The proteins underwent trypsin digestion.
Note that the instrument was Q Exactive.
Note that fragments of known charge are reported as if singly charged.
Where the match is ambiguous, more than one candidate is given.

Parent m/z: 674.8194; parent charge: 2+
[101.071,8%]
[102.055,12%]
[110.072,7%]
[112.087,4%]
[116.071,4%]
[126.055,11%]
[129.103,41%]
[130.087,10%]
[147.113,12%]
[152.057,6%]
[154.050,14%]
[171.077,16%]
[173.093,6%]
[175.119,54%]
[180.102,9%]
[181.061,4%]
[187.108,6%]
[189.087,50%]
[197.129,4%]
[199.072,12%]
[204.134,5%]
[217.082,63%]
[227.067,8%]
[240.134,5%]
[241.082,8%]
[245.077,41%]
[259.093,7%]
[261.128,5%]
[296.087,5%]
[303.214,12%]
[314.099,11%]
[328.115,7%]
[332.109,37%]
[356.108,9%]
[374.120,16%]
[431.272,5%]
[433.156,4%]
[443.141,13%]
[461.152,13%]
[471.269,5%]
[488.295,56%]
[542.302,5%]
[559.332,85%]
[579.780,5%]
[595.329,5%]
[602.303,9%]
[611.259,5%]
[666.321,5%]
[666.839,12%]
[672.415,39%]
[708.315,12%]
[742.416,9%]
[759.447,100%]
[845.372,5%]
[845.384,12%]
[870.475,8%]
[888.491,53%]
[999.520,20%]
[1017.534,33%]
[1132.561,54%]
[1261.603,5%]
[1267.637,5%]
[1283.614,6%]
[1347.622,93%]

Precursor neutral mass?
Multiplying (m/z − 1.00728) by 2 gives a neutral mass of 1347.624 Da.

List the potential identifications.
- SEDEESLAGQKR (0.99)

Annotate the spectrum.
759.447 = y7, 559.332 = y5, 217.082 = b2, 488.295 = y4, 175.119 = y1, 1132.561 = y10, 888.491 = y8, 189.087 = a2, 245.077 = internal-ED, 672.415 = y6, 332.109 = b3, 1017.534 = y9, 999.520 = y9-H2O, 374.120 = internal-EDE, 443.141 = b4-H2O, 461.152 = b4, 102.055 = immonium E, 199.072 = b2-H2O, 303.214 = y2, 314.099 = b3-H2O, 742.416 = y7-NH3, 356.108 = internal-EDE-H2O, 227.067 = internal-ED-H2O, 870.475 = y8-H2O, 241.082 = internal-EE-H2O, 101.071 = immonium Q, 259.093 = internal-EE, 1261.603 = y11, 431.272 = y3, 471.269 = y4-NH3, 542.302 = y5-NH3, 112.087 = immonium R-NH3, 433.156 = a4

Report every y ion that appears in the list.
y1, y2, y3, y4, y5, y6, y7, y8, y9, y10 and y11.

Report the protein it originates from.
Microspherule protein 1 (MCRS1, Q96EZ8), residues 22 to 33.

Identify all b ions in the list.
b2, b3 and b4.

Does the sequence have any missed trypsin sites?
Count: 1. Location: after K11.